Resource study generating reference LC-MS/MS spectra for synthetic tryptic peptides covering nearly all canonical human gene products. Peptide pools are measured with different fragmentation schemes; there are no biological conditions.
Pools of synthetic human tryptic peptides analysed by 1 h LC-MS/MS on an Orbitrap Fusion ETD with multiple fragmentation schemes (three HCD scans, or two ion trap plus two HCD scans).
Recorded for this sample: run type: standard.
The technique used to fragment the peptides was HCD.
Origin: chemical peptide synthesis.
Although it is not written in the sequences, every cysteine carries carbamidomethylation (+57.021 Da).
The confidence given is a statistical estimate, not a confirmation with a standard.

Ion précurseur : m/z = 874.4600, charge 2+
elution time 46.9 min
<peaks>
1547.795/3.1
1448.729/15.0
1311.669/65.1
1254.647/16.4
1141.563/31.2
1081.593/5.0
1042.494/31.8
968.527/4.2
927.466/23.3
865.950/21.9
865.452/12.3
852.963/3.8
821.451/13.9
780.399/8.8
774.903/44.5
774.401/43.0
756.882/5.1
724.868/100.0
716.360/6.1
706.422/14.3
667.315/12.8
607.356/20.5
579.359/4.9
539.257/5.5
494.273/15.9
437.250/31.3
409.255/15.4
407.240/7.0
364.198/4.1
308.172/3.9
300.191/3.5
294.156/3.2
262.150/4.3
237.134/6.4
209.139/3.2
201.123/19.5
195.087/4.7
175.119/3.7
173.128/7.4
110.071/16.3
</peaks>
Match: TVVHGLVDFIQNYSR (almost certain)
Theoretical neutral mass: 1746.9053 Da
Precursor mass error: +0.1 ppm
Residues the ladder does not order: T1-V2, N12-Y13
Peak identities: 110.071 [imm. H]; 173.128 [a(2)]; 175.119 [y(1)]; 195.087 [int HG]; 201.123 [b(2)]; 209.139 [int VH-CO]; 237.134 [int VH]; 262.150 [y(2)]; 294.156 [int VHG]; 300.191 [b(3)]; 308.172 [int HGL]; 407.240 [int VHGL]; 409.255 [a(4)]; 437.250 [b(4)]; 494.273 [b(5)]; 539.257 [y(4)]; 579.359 [a(6)]; 607.356 [b(6)]; 667.315 [y(5)]; 706.422 [b(7)]; 716.360 [y(12)-NH3++]; 724.868 [y(12)++]; 774.401 [y(13)++]; 774.903 [y(13)++ 13C]; 780.399 [y(6)]; 821.451 [b(8)]; 865.452 [parent-H2O++]; 865.950 [parent-NH3++]; 927.466 [y(7)]; 968.527 [b(9)]; 1042.494 [y(8)]; 1141.563 [y(9)]; 1254.647 [y(10)]; 1311.669 [y(11)]; 1448.729 [y(12)]; 1547.795 [y(13)]